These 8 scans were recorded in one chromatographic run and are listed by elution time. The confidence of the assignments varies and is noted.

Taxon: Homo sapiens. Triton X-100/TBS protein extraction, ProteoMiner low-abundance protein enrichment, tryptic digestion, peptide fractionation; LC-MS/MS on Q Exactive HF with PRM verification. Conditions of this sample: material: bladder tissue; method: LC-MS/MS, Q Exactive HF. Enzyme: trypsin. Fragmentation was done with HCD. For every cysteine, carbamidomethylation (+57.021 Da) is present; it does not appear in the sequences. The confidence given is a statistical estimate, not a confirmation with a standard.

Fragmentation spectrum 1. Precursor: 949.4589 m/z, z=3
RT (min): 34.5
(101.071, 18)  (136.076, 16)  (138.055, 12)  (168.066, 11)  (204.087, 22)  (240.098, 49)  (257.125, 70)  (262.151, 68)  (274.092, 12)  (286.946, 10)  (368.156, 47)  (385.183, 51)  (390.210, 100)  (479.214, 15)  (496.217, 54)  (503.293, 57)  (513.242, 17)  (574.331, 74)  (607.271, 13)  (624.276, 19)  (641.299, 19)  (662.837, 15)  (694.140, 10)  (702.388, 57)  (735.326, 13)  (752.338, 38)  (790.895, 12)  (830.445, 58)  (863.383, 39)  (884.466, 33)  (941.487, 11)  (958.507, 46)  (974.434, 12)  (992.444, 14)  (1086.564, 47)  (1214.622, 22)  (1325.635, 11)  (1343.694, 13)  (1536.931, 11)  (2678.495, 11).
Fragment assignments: 262.151 -> y(2) +SR, 390.210 -> y(3) +Q, 503.293 -> y(4) +L, 574.331 -> y(5) +A, 702.388 -> y(6) +Q, 830.445 -> y(7) +Q, 958.507 -> y(8) +Q, 1086.564 -> y(9) +Q, 1214.622 -> y(10) +Q, 479.214 -> b(4), 607.271 -> b(5) +Q, 735.326 -> b(6) +Q, 863.383 -> b(7) +Q, 941.487 -> y(8)-17, 662.837 -> y(11)-18^2, 790.895 -> y(13)-18^2, 257.125 -> internal QQ, 385.183 -> internal QQQ, 513.242 -> internal QQQQ, 101.071 -> imm(Q), 136.076 -> imm(Y)
Proposed sequence: LSYDQQQQQQQQQQQQQQALQSR picked at isotope +1
Est. probability: 0.90

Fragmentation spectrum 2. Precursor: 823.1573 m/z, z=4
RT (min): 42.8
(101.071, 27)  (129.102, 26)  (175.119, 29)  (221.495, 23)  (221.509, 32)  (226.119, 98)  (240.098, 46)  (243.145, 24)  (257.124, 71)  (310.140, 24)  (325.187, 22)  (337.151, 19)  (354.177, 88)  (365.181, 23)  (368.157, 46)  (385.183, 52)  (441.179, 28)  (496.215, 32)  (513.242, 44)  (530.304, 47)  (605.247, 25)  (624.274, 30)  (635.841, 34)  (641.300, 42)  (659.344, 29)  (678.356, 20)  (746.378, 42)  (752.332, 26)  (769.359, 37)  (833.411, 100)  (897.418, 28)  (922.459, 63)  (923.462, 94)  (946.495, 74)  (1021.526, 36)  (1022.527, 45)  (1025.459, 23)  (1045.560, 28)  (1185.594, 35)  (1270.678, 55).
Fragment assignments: 175.119 -> y(1) +R, 530.304 -> y(5), 659.344 -> y(6) +E, 746.378 -> y(7) +S, 833.411 -> y(8) +S, 946.495 -> y(9) +L, 1045.560 -> y(10) +V, 1270.678 -> y(12) +PQ, 635.841 -> y(12)^2, 257.124 -> b(2) +QQ, 385.183 -> b(3) +Q, 513.242 -> b(4) +Q, 641.300 -> b(5) +Q, 769.359 -> b(6) +Q, 897.418 -> b(7) +Q, 365.181 -> y(7)-17^2, 240.098 -> b(2)-17, 368.157 -> b(3)-17, 496.215 -> b(4)-17, 624.274 -> b(5)-17, 752.332 -> b(6)-17, 101.071 -> a(1), 226.119 -> internal QP, 325.187 -> internal PQV, 354.177 -> internal QQP, 678.356 -> internal PQQPQV
Proposed sequence: QQQQQQQQQQQQQPQQPQVLSSEGGQLR picked at isotope +1
Est. probability: 0.90

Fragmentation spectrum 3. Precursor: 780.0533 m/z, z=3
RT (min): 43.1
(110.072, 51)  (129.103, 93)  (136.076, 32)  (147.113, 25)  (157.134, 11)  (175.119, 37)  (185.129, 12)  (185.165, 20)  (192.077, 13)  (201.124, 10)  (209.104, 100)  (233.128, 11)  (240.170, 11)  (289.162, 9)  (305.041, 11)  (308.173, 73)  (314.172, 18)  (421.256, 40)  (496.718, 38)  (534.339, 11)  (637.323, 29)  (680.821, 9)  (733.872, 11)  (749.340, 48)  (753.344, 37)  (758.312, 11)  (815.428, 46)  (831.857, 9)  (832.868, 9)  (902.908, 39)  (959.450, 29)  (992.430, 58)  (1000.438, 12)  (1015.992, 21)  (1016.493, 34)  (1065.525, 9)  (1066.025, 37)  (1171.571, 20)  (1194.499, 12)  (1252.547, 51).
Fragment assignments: 175.119 -> y(1) +R, 992.430 -> y(8), 496.718 -> y(8)^2, 1252.547 -> y(10) +PY, 902.908 -> y(15)^2, 959.450 -> y(16)^2 +I, 1015.992 -> y(17)^2 +L, 1065.525 -> y(18)^2 +V, 209.104 -> b(2) +AH, 308.173 -> b(3) +V, 421.256 -> b(4) +L, 534.339 -> b(5) +I, 110.072 -> imm(H), 136.076 -> imm(Y), 1016.493 -> y(17)^2 13C
Proposed sequence: AHVLIHTGEKPYPCEICGTR
Est. probability: 0.90

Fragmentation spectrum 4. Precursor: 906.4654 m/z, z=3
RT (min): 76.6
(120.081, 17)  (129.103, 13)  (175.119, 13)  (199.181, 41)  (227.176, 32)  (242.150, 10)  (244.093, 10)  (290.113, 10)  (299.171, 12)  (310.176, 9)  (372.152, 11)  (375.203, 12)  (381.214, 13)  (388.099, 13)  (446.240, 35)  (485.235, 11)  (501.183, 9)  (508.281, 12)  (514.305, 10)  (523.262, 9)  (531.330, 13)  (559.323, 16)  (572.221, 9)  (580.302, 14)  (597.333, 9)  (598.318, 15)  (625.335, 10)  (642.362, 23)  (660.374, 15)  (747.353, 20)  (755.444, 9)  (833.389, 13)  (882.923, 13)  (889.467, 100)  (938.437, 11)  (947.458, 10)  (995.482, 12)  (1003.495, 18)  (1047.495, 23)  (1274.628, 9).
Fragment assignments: 175.119 -> y(1) +R, 523.262 -> y(4) +NYA, 747.353 -> y(6) +SH, 1047.495 -> y(9) +SNV, 1274.628 -> y(11) +NI, 833.389 -> y(14)^2 +NNY, 882.923 -> y(15)^2 +V, 1003.495 -> y(17)^2 +LQ, 227.176 -> b(2) +LL, 598.318 -> b(6), 938.437 -> y(16)-17^2, 199.181 -> a(2), 242.150 -> internal LAG, 244.093 -> internal AGD, 372.152 -> internal AGDQ
Proposed sequence: LLAGDQILQVNNYNISNVSHNYAR picked at isotope +1
Est. probability: 0.90

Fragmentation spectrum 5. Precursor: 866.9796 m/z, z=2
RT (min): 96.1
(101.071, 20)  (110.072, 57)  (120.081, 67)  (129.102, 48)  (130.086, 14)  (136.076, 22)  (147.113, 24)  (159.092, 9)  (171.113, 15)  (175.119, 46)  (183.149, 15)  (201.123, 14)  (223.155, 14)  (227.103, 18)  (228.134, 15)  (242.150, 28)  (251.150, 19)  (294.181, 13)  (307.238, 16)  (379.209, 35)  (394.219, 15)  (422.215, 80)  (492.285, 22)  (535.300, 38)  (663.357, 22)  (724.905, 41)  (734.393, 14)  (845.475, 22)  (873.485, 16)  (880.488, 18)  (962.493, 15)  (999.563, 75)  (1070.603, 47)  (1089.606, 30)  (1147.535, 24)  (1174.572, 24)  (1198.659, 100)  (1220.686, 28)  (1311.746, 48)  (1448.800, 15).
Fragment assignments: 175.119 -> y(1) +R, 999.563 -> y(8), 1070.603 -> y(9) +A, 1198.659 -> y(10) +Q, 1311.746 -> y(11) +I, 1448.800 -> y(12) +H, 724.905 -> y(12)^2, 422.215 -> b(3) +(carb)-LQH, 535.300 -> b(4) +I, 663.357 -> b(5) +Q, 734.393 -> b(6) +A, 129.102 -> a(1), 394.219 -> a(3), 201.123 -> internal LS, 223.155 -> internal HI-28, 242.150 -> internal IQ, 251.150 -> internal HI, 379.209 -> internal QHI, 101.071 -> imm(Q), 110.072 -> imm(H), 159.092 -> imm(W)
Proposed sequence: (carb)-LQHIQAPLSWELVR
Est. probability: 0.90

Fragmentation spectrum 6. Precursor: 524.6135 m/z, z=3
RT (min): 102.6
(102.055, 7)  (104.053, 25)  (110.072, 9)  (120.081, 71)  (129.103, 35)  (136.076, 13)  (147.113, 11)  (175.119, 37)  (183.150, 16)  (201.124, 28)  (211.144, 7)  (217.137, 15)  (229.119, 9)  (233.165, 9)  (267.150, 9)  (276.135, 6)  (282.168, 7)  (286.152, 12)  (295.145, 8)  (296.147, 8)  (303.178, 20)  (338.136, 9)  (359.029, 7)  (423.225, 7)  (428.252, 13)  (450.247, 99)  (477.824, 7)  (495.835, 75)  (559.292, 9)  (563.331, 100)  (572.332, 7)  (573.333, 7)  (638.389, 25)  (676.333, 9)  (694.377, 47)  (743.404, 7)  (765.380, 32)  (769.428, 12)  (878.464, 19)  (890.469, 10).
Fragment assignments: 175.119 -> y(1) +R, 303.178 -> y(2) +Q, 450.247 -> y(3) +F, 563.331 -> y(4) +L, 282.168 -> y(4)^2, 694.377 -> y(5) +M, 338.136 -> b(3) +(pyro)-QEP, 765.380 -> b(7), 878.464 -> b(8) +L, 286.152 -> y(2)-17, 676.333 -> b(6)-18, 183.150 -> internal PI-28, 211.144 -> internal PI, 276.135 -> internal FQ, 428.252 -> internal IKDA, 638.389 -> internal PIKDAL, 102.055 -> imm(E), 104.053 -> imm(M), 120.081 -> imm(F)
Proposed sequence: (pyro)-QEPIKDALMLFQR
Est. probability: 0.99

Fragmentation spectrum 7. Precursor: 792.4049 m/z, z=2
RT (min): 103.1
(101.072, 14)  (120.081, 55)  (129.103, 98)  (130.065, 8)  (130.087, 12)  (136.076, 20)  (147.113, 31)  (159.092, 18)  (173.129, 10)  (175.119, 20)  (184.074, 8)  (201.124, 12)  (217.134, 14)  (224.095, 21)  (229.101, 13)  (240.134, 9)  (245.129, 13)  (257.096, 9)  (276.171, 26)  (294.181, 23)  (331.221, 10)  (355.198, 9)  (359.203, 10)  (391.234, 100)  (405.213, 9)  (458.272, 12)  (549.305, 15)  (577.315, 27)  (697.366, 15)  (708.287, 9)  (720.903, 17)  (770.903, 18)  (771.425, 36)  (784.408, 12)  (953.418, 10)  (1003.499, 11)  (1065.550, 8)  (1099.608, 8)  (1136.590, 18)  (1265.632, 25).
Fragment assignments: 147.113 -> y(1) +K, 294.181 -> y(2) +F, 391.234 -> y(3) +P, 577.315 -> y(4) +W, 1065.550 -> y(8), 1136.590 -> y(9) +A, 1265.632 -> y(10) +E, 697.366 -> y(11)^2 +K, 129.103 -> y(1)-18, 130.087 -> y(1)-17, 276.171 -> y(2)-18, 217.134 -> internal PF-28, 245.129 -> internal PF, 120.081 -> imm(F), 159.092 -> imm(W)
Proposed sequence: (carb)-FKEANNFLWPFK
Est. probability: 0.99

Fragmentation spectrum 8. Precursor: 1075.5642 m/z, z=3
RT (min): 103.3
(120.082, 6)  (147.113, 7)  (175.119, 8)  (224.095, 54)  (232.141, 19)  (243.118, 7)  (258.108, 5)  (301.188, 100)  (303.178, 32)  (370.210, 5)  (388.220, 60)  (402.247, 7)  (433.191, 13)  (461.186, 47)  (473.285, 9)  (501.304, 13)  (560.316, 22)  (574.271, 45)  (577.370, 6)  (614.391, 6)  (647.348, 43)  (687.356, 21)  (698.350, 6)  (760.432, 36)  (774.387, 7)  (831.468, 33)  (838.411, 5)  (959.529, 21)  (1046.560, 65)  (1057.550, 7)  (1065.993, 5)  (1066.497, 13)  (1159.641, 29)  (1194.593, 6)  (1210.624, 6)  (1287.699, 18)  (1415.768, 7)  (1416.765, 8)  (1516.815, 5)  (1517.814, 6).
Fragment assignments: 175.119 -> y(1) +R, 232.141 -> y(2) +G, 303.178 -> y(3) +A, 402.247 -> y(4) +V, 473.285 -> y(5) +A, 560.316 -> y(6) +S, 647.348 -> y(7) +S, 760.432 -> y(8) +L, 831.468 -> y(9) +A, 959.529 -> y(10) +Q, 1046.560 -> y(11) +S, 1159.641 -> y(12) +L, 1287.699 -> y(13) +Q, 1415.768 -> y(14) +Q, 1516.815 -> y(15) +T, 698.350 -> b(7), 258.108 -> internal QE, 370.210 -> internal QLQ, 1416.765 -> y(14) 13C, 1517.814 -> y(15) 13C
Proposed sequence: ALAEGQQRGGQLQEQLTQQLSQALSSAVAGR picked at isotope +1
Est. probability: 0.75